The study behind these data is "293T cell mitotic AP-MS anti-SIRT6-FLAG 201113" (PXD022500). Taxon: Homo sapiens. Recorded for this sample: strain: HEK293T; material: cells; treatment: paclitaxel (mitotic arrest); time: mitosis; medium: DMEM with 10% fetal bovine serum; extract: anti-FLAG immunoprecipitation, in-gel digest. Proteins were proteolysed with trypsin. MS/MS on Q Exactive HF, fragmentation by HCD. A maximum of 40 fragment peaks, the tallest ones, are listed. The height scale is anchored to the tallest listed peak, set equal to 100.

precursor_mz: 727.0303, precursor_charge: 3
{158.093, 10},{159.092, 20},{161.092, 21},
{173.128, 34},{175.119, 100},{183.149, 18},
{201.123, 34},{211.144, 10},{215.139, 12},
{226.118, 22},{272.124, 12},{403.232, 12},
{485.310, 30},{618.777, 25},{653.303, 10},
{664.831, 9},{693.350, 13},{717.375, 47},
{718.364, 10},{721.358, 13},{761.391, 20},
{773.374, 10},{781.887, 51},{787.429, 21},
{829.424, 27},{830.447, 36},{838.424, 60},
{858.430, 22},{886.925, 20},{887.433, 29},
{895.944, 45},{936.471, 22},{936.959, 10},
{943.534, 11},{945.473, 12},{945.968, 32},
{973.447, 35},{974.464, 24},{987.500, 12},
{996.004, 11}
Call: TSTVDLPIENQLLWQIDR + a calcium ion in place of two protons (+37.947 Da) (site open)
Confidence in the match: 0.90
Source protein: Heat shock 70 kDa protein 4 (HSPA4, P34932)
Position in protein: 574-591
Peak labels:
* 175.119 = y1
* 403.232 = y3
* 717.375 = y5
* 830.447 = y6
* 943.534 = y7
* 781.887 = y12^2
* 838.424 = y13^2
* 895.944 = y14^2
* 945.473 = y15^2
* 996.004 = y16^2
* 693.350 = y17^3
* 158.093 = y1-NH3
* 773.374 = y12-NH3^2
* 829.424 = y13-H2O^2
* 886.925 = y14-H2O^2
* 887.433 = y14-NH3^2
* 936.471 = y15-H2O^2
* 936.959 = y15-NH3^2
* 987.500 = y16-NH3^2
* 272.124 = b3-H2O
* 161.092 = a2
* 721.358 = parent-NH3^3
* 173.128 = int(TV-CO)
* 183.149 = int(LP-CO)
* 201.123 = int(TV)
* 211.144 = int(LP)
* 159.092 = imm. W